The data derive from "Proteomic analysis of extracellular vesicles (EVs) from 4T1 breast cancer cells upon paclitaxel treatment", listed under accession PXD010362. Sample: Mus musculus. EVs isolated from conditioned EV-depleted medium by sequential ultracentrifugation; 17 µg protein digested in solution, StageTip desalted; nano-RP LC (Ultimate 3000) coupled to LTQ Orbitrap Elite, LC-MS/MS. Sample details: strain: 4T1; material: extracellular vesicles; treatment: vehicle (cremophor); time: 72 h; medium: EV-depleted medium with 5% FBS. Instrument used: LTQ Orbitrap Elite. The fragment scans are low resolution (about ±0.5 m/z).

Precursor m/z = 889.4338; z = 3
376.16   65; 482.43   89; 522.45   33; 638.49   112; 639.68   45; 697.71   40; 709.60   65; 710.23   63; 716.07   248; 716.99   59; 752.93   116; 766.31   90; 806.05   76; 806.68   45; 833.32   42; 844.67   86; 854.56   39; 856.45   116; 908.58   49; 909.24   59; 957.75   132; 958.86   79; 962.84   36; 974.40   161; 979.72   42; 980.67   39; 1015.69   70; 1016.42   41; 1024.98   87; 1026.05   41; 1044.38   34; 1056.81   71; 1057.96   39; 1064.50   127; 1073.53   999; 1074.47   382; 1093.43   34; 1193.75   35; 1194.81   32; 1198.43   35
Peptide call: (-17.03)-C(+57.02)SYQPTMEGVHTVHVTFAGVPIPR
Conf.: secure
Competing matches: none
Molecular formula: C119H180N32O34S2; Calculated monoisotopic mass: 2665.2781 Da; Precursor error: +0.5 ppm; Share of listed intensity explained: 73%; Bond coverage: 14 of 23; Taxon: Mus musculus; Measured neutral mass: 2665.280 Da
Peak identities:
* 376.16 = b3-H2O
* 482.43 = y4
* 522.45 = b4
* 638.49 = y6
* 639.68 = y6+i
* 697.71 = y13(2+)
* 709.60 = y7
* 716.07 = y20(3+)
* 766.31 = y14(2+)
* 806.05 = b14(2+)
* 833.32 = b7-H2O
* 856.45 = y8
* 908.58 = y17(2+)
* 957.75 = y9
* 958.86 = y9+i
* 974.40 = y18(2+)
* 979.72 = b17(2+)
* 1024.98 = y19(2+)
* 1056.81 = y10
* 1057.96 = y10+i
* 1064.50 = y20-H2O(2+) or y20-NH3(2+)
* 1073.53 = y20(2+)
* 1093.43 = b20(2+)
* 1193.75 = y11
* 1194.81 = y11+i
* 1198.43 = b22(2+)